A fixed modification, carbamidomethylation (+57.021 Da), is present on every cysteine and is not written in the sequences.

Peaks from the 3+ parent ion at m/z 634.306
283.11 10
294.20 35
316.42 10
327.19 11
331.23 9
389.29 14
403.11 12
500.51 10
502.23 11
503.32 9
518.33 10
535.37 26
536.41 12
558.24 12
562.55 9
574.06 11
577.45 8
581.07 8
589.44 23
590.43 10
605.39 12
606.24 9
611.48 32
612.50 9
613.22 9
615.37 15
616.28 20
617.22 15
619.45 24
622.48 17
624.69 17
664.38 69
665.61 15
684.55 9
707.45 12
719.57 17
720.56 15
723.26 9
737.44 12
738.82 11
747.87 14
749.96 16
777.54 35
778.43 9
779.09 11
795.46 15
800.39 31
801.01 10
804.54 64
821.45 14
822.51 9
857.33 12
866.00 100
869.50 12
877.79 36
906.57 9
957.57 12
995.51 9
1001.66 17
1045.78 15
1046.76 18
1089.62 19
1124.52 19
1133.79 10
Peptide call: GIMTGNYEEEIEQLFK
Match probability: 99%
Modifications: none
Calculated mass: 1899.8924 Da
Intensity explained: 48%
Cleavages seen: 11 of 15
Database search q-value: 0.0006
From protein: Methylthioribose-1-phosphate isomerase (mtnA, O31662)
Organism: Bacillus subtilis
Observed mass: 1899.896 Da
Order not fixed by the main ion series: G1-I2, G5-Y7
Annotation:
283.11 10 none
294.20 35 y2
316.42 10 none
327.19 11 none
331.23 9 none
389.29 14 y3-H2O or y6(2+)
403.11 12 none
500.51 10 none
502.23 11 none
503.32 9 none
518.33 10 y8(2+) or y4-NH3
535.37 26 y4
536.41 12 y4 13C
558.24 12 none
562.55 9 none
574.06 11 none
577.45 8 none
581.07 8 none
589.44 23 none
590.43 10 none
605.39 12 none
606.24 9 none
611.48 32 none
612.50 9 none
613.22 9 none
615.37 15 none
616.28 20 none
617.22 15 none
619.45 24 b11(2+)
622.48 17 none
624.69 17 none
664.38 69 y5
665.61 15 none
684.55 9 none
707.45 12 none
719.57 17 none
720.56 15 none
723.26 9 none
737.44 12 b7
738.82 11 none
747.87 14 b13(2+)
749.96 16 y12(2+)
777.54 35 y6
778.43 9 y6 13C
779.09 11 none
795.46 15 none
800.39 31 y13(2+)
801.01 10 none
804.54 64 b14(2+)
821.45 14 none
822.51 9 none
857.33 12 none
866.00 100 y14(2+)
869.50 12 none
877.79 36 b15(2+)
906.57 9 y7
957.57 12 none
995.51 9 b9
1001.66 17 none
1045.78 15 none
1046.76 18 none
1089.62 19 none
1124.52 19 b10
1133.79 10 none

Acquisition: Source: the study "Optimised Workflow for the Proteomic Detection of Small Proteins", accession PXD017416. Sampled organism(s): Bacillus subtilis subsp. subtilis str. 168. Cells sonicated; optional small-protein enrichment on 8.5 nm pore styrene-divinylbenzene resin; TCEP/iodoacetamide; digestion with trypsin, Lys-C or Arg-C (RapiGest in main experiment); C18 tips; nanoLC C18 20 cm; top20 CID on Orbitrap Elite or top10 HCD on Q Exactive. Recorded for this sample: strain: 168 trp+; material: cells (intracellular proteins); extract: Lys-C digest; method: LTQ Orbitrap Elite, CID. Proteins were digested with trypsin. The technique used to fragment the peptides was CID. Fragment masses are of low resolution, good to about 0.5 m/z.